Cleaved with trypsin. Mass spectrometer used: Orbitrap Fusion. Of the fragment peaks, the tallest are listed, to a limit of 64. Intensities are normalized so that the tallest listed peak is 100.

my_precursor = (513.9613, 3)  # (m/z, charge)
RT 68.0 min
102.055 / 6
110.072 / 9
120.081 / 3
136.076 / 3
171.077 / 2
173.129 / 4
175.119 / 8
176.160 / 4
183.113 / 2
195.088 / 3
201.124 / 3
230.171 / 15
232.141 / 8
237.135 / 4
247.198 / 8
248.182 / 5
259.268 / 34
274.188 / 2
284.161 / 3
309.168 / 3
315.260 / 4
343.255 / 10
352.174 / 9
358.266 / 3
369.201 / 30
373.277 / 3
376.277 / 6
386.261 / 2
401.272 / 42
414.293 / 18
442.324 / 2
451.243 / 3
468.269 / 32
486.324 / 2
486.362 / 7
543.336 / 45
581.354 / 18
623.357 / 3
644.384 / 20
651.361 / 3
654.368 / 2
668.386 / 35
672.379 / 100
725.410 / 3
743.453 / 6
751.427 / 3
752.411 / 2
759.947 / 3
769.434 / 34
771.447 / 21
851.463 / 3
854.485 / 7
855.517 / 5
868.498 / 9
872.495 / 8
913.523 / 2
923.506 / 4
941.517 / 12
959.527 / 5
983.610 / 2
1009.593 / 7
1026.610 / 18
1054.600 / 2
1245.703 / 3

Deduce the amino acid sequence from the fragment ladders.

Precursor: m/z 513.9613; charge: 3+; neutral mass: 1538.862 Da.

With water plus a proton (19.018) as the starting point, the y ladder from the C-terminus reads:
y1 175.119: +156.101 = R
y2 232.141: +57.022 = G
y3 369.201: +137.060 = H
y4 468.269: +99.068 = V
y5 581.354: +113.085 = L/I
y6 668.386: +87.032 = S
y7 769.434: +101.048 = T
y8 868.498: +99.064 = V
MH+ minus the last y ion: 671.37 = a stretch that the mass alone does not identify

b ladder, read from the N-terminal end, beginning with a proton (1.007):
b1 343.255: +342.248 = L/I with the terminal +229.16
b2 414.293: +71.038 = A
b3 543.336: +129.043 = E
b4 672.379: +129.043 = E
b5 771.447: +99.068 = V
b6 872.495: +101.048 = T
b7 959.527: +87.032 = S

The peptide that matches is [+229.1629]-LAEEVTSLVHGR, with a calculated mass of 1538.862 Da. The ladders do not distinguish L from I.

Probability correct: 99%
What each peak is: 175.119 -> y1, 232.141 -> y2, 369.201 -> y3, 468.269 -> y4, 581.354 -> y5, 668.386 -> y6, 769.434 -> y7, 868.498 -> y8, 343.255 -> b1, 414.293 -> b2, 543.336 -> b3, 672.379 -> b4, 771.447 -> b5, 872.495 -> b6, 959.527 -> b7, 352.174 -> y3-NH3, 451.243 -> y4-NH3, 651.361 -> y6-NH3, 751.427 -> y7-H2O, 752.411 -> y7-NH3, 654.368 -> b4-H2O, 854.485 -> b6-H2O, 941.517 -> b7-H2O, 1054.600 -> b8-H2O, 315.260 -> a1, 644.384 -> a4, 743.453 -> a5, 173.129 -> internal VT-CO, 183.113 -> internal VT-H2O, 195.088 -> internal HG, 201.124 -> internal VT, 237.135 -> internal VH, 102.055 -> imm E, 110.072 -> imm H, 230.171 -> intact tag